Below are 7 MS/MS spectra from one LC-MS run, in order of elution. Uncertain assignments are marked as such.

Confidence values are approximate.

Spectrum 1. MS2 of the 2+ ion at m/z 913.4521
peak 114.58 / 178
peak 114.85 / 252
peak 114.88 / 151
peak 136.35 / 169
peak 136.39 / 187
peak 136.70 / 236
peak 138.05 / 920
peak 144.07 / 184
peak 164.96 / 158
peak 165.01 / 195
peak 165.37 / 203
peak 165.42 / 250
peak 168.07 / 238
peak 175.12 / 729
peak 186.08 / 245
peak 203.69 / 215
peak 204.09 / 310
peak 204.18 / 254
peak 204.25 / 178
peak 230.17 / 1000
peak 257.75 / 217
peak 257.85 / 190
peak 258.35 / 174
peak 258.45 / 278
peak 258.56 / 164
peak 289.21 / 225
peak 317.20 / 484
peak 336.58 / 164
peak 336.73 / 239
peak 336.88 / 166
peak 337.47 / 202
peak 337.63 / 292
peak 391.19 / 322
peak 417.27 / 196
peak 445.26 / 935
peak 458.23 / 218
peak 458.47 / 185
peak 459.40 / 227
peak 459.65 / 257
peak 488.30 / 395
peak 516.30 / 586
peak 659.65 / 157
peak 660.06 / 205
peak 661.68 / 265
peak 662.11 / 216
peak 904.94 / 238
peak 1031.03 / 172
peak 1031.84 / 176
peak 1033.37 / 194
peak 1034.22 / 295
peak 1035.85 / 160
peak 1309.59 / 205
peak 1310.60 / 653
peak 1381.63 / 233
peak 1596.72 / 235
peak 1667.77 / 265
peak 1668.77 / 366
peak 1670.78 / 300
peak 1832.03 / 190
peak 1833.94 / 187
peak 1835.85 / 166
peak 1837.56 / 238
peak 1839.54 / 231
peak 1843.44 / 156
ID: [TMT6plex]-SQAPNNTVTYESER picked at isotope +1, probability 50%
Neutral mass: 1824.890 Da (M+1 peak)
Marked peaks: {"175.12": "y1", "230.17": "cleaved tag", "289.21": "a1", "317.20": "b1", "391.19": "y3", "417.27": "a2", "445.26": "b2", "488.30": "a3", "516.30": "b3", "1309.59": "y11", "1310.60": "y11 isotope"}

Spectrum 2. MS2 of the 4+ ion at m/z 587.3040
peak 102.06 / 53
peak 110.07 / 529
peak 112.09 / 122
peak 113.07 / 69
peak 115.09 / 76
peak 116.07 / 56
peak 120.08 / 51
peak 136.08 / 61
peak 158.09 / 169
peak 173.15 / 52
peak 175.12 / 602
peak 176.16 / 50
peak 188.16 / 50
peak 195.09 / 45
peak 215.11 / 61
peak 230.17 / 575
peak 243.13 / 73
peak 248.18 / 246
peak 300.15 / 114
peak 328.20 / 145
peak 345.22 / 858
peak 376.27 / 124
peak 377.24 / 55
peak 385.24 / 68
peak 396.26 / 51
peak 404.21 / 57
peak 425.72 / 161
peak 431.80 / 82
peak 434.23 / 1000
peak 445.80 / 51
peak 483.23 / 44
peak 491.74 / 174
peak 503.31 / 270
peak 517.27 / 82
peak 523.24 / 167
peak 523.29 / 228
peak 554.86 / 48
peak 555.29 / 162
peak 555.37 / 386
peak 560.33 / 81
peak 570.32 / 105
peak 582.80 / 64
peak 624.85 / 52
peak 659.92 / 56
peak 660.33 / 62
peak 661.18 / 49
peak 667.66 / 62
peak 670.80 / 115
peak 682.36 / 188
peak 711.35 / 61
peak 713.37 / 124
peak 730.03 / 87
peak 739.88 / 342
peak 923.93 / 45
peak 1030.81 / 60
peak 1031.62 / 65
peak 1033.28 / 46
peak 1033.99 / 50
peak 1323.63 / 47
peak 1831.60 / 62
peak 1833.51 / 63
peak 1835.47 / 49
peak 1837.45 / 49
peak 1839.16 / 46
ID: [TMT6plex]-FK[TMT6plex]GVDNEDDHGRGDLGR picked at isotope +1, probability 99%
Calculated monoisotopic mass: 2344.1926 Da | Neutral mass: 2345.187 Da (M+1 peak) | Order not fixed by the main ion series: K2-G3, H10-R12, G13-D14, L15-G16
Marked peaks: {"102.06": "Imm-E", "110.07": "Imm-H", "112.09": "Imm-R-NH3", "120.08": "Imm-F", "158.09": "y1-NH3", "175.12": "y1", "195.09": "internal HG", "215.11": "y2-NH3", "230.17": "cleaved tag", "328.20": "y3-NH3", "345.22": "y3", "377.24": "b1", "396.26": "b3 2+", "425.72": "y8-NH3 2+", "434.23": "y8 2+", "445.80": "b4 2+", "483.23": "y9-NH3 2+", "491.74": "y9 2+", "503.31": "b5 2+", "517.27": "y5", "560.33": "b6 2+", "582.80": "precursor-NH3 4+", "624.85": "b7 2+", "667.66": "b14 3+", "670.80": "y12 2+", "682.36": "b8 2+", "713.37": "y7-NH3", "739.88": "b9 2+"}

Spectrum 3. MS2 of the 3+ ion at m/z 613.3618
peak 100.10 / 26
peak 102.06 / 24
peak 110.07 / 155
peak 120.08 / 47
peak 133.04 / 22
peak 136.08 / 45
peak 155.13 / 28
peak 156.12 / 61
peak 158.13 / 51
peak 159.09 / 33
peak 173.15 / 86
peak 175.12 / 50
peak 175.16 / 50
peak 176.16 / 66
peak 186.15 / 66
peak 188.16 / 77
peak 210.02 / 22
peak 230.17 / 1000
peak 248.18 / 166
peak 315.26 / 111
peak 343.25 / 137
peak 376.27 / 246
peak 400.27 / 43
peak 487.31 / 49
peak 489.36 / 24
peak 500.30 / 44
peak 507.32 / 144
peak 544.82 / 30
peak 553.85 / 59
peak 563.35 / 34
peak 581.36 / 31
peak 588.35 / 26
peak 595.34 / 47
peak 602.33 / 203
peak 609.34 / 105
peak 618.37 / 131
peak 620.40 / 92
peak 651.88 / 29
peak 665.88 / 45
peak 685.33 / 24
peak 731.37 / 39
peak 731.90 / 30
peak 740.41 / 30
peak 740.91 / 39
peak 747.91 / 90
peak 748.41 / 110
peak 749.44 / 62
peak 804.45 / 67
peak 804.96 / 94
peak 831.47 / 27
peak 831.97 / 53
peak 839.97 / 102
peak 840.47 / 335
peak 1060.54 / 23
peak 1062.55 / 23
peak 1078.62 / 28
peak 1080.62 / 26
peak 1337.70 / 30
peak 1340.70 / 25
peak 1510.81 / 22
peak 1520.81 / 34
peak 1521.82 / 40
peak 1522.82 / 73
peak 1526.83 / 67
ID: [TMT6plex]-LGSDEK[TMT6plex]EIMK[TMT6plex] picked at isotope +1, probability 99%
Calculated monoisotopic mass: 1836.0635 Da | Neutral mass: 1837.064 Da (M+1 peak) | Order not fixed by the main ion series: none
Marked peaks: {"102.06": "Imm-E", "230.17": "cleaved tag", "315.26": "a1", "343.25": "b1", "376.27": "y1", "400.27": "b2", "487.31": "b3", "507.32": "y2", "544.82": "b6 2+", "553.85": "y5 2+", "602.33": "b4", "609.34": "b7 2+", "618.37": "y6 2+", "620.40": "y3", "665.88": "b8 2+", "731.37": "b5", "747.91": "y9 2+", "748.41": "y9 2+ isotope", "749.44": "y4"}

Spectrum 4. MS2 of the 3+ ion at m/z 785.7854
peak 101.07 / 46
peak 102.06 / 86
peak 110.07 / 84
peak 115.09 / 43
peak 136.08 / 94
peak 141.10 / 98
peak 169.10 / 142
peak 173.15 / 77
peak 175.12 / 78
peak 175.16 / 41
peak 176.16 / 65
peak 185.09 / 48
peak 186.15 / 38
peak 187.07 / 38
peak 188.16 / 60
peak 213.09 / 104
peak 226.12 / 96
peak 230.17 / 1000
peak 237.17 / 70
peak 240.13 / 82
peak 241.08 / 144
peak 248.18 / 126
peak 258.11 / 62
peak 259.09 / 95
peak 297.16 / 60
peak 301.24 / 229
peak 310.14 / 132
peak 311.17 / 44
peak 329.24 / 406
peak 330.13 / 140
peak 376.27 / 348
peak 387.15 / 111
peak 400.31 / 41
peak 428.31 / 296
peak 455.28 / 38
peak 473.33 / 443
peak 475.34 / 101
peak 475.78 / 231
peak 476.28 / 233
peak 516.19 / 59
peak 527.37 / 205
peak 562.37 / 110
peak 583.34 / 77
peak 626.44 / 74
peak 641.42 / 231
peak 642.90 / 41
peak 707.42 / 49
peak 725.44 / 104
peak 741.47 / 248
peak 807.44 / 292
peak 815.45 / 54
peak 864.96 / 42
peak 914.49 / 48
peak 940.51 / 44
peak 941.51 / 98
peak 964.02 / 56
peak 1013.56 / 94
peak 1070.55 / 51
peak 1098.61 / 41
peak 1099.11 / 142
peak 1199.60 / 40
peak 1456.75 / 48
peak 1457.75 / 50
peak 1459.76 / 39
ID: [TMT6plex]-VVVVDGK[TMT6plex]EESEYSVK[TMT6plex] picked at isotope +1, probability 99%
Calculated monoisotopic mass: 2353.3349 Da | Neutral mass: 2354.334 Da (M+1 peak) | Order not fixed by the main ion series: G6-K7, S10-E11
Marked peaks: {"102.06": "Imm-E", "136.08": "Imm-Y", "230.17": "cleaved tag", "301.24": "a1", "329.24": "b1", "376.27": "y1", "400.31": "a2", "428.31": "b2", "475.34": "y2", "527.37": "b3", "562.37": "y3", "626.44": "b4", "642.90": "b8 2+", "707.42": "b9 2+", "725.44": "y4", "741.47": "b5", "807.44": "y10 2+", "815.45": "b11 2+", "864.96": "y11 2+", "914.49": "y12 2+", "940.51": "b13 2+", "941.51": "y6", "964.02": "y13 2+", "1013.56": "y14 2+", "1070.55": "y7", "1199.60": "y8"}

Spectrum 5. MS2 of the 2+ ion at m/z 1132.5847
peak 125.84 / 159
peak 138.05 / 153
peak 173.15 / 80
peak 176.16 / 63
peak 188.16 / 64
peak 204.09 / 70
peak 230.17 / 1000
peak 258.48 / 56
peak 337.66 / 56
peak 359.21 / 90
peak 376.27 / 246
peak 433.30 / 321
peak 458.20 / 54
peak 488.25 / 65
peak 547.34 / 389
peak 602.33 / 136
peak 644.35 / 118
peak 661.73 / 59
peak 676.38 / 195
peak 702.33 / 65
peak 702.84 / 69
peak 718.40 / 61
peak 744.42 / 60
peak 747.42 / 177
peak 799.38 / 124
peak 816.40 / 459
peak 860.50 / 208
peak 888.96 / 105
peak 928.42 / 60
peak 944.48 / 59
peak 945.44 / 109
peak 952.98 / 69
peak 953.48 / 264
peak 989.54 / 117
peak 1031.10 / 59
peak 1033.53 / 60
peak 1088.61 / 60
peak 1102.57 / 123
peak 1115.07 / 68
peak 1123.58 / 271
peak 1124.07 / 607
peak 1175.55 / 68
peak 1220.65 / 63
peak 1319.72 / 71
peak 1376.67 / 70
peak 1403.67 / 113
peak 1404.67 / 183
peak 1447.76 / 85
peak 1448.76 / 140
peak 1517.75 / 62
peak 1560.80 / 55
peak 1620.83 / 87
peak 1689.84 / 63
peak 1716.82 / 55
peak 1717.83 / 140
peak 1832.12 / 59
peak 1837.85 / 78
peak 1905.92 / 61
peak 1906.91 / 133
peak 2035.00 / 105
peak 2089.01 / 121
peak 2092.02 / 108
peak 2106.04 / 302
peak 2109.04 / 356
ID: [TMT6plex]-EERGDEVMVELAENGK[TMT6plex] picked at isotope +1, probability 99%
Calculated monoisotopic mass: 2262.1568 Da | Neutral mass: 2263.155 Da (M+1 peak) | Order not fixed by the main ion series: G4-D5, V7-M8
Marked peaks: {"230.17": "cleaved tag", "359.21": "b1", "376.27": "y1", "433.30": "y2", "488.25": "b2", "547.34": "y3", "644.35": "b3", "676.38": "y4", "702.33": "b10 2+", "702.84": "b10 2+ isotope", "747.42": "y5", "799.38": "b5-NH3", "816.40": "b5", "860.50": "y6", "928.42": "b6-NH3", "945.44": "b6", "952.98": "y15 2+", "953.48": "y15 2+ isotope", "989.54": "y7", "1088.61": "y8", "1123.58": "precursor-NH3 2+", "1124.07": "precursor-NH3 2+ isotope", "1175.55": "b8", "1403.67": "b10", "1404.67": "b10 isotope", "1447.76": "y11", "1448.76": "y11 isotope", "1716.82": "b13", "1717.83": "b13 isotope"}

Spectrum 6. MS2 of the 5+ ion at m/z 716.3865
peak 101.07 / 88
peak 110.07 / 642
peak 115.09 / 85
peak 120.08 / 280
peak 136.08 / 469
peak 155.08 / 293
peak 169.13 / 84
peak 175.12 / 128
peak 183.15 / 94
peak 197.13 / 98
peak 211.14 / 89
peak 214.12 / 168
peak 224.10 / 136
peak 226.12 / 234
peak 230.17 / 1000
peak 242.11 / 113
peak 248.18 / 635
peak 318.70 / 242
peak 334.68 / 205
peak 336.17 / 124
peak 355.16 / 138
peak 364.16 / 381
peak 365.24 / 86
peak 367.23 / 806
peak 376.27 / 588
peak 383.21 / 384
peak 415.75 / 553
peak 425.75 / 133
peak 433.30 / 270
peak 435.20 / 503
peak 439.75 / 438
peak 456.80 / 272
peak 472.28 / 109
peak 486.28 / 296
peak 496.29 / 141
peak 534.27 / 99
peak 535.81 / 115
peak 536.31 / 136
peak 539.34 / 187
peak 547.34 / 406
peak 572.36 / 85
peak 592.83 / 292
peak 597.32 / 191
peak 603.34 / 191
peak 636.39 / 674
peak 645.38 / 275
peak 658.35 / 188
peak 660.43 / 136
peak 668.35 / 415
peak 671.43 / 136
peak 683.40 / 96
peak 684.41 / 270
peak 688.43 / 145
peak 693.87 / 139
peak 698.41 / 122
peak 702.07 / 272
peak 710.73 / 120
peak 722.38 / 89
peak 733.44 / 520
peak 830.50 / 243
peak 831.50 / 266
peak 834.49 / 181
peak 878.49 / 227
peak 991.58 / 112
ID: [TMT6plex]-HTEAPLLVVDK[TMT6plex]PVMEDSEGPGSPPPYK[TMT6plex] picked at isotope +1, probability 98%
Calculated monoisotopic mass: 3575.9154 Da | Neutral mass: 3576.896 Da (M+1 peak) | Order not fixed by the main ion series: T2-E3, V8-K11, P12-G19, P20-S22
Marked peaks: {"110.07": "Imm-H", "136.08": "Imm-Y", "155.08": "internal GP", "169.13": "internal PV-CO", "183.15": "internal PL-CO", "197.13": "internal PV", "211.14": "internal PL", "224.10": "internal PGS-H2O", "230.17": "cleaved tag", "242.11": "internal PGS", "318.70": "y3 2+", "334.68": "b4 2+", "367.23": "b1", "376.27": "y1", "383.21": "b5 2+", "415.75": "y5 2+", "439.75": "b6 2+", "496.29": "b7 2+", "536.31": "y8 2+", "539.34": "y2", "572.36": "internal VDK[TMT6plex]", "597.32": "b3", "636.39": "y3", "668.35": "b4", "671.43": "internal VVDK[TMT6plex]", "733.44": "y4", "830.50": "y5", "831.50": "b11 2+", "878.49": "b6", "991.58": "b7"}

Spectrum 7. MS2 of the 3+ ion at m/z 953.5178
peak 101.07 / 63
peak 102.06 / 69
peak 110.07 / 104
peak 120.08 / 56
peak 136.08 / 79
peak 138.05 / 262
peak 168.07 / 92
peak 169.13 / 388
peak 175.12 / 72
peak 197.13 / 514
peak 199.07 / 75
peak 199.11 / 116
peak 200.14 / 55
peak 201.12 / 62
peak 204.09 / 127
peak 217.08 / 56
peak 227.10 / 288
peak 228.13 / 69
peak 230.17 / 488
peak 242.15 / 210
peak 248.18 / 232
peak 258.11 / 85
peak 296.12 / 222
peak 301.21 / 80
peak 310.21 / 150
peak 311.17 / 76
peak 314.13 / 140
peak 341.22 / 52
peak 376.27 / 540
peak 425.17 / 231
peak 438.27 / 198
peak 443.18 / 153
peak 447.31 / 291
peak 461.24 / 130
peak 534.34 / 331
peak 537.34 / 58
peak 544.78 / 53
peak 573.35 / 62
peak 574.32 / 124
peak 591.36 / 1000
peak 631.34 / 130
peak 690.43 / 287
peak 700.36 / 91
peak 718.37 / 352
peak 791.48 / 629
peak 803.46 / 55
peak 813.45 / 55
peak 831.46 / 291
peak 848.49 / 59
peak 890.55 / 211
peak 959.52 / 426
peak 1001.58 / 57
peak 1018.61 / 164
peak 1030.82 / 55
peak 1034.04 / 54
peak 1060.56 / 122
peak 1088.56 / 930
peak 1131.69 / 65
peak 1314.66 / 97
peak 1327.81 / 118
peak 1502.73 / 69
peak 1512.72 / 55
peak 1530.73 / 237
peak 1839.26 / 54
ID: [TMT6plex]-AC[Carbamidomethyl]LGSLQEPESEPVIQVTVGSAK[TMT6plex] picked at isotope +1, probability 99%
Calculated monoisotopic mass: 2856.5309 Da | Neutral mass: 2857.532 Da (M+1 peak) | Order not fixed by the main ion series: P9-E10, S11-E12, P13-V14
Marked peaks: {"101.07": "Imm-Q", "102.06": "Imm-E", "169.13": "internal PV-CO", "197.13": "internal PV", "199.07": "internal ES-H2O", "199.11": "internal EP-CO", "200.14": "internal QV-CO", "201.12": "internal SL", "217.08": "internal ES", "227.10": "internal EP", "228.13": "internal QV", "230.17": "cleaved tag", "242.15": "internal LQ", "258.11": "internal QE", "296.12": "internal PES-H2O", "301.21": "b1", "310.21": "internal PVI", "314.13": "internal PES", "341.22": "internal VIQ", "376.27": "y1", "438.27": "internal PVIQ", "443.18": "internal EPES", "447.31": "y2", "461.24": "b2", "534.34": "y3", "537.34": "internal PVIQV", "573.35": "y4-H2O", "574.32": "b3", "591.36": "y4", "631.34": "b4", "690.43": "y5", "700.36": "b5-H2O", "718.37": "b5", "791.48": "y6", "803.46": "a6", "813.45": "b6-H2O", "831.46": "b6", "890.55": "y7", "959.52": "b7", "1001.58": "y8-NH3", "1018.61": "y8", "1060.56": "a8", "1088.56": "b8", "1131.69": "y9", "1314.66": "b10", "1327.81": "y11", "1502.73": "a12", "1512.72": "b12-H2O", "1530.73": "b12"}

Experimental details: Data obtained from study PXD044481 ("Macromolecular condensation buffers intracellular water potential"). Sample organism: Mus musculus. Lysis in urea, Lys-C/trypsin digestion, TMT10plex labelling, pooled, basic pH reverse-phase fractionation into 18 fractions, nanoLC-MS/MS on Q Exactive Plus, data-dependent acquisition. Sample conditions: material: primary lung fibroblasts; tmt channels: control, hypoosmotic, hyperosmotic, low temperature, high temperature (duplicates) mixed in one run. The digestion used trypsin. Fragmentation method: HCD.